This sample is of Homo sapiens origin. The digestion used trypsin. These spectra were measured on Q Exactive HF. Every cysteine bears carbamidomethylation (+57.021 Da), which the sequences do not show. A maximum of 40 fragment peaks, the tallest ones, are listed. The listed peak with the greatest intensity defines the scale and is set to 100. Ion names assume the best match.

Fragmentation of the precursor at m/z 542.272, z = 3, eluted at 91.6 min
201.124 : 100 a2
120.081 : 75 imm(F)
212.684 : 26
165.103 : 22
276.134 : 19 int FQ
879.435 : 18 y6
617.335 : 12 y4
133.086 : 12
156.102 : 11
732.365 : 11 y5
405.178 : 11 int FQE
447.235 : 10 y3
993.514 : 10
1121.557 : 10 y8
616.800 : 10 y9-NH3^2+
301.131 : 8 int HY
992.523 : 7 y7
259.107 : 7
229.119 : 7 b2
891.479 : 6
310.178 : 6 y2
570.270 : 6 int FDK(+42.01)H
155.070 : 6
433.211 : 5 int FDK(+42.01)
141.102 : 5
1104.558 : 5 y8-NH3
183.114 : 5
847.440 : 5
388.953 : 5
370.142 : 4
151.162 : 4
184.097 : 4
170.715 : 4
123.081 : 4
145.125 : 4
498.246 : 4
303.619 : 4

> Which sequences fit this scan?
DIFQEIFDK(+42.01)HYK
Estimated confidence: 99%

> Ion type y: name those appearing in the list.
y2, y3, y4, y5, y6, y7 and y8.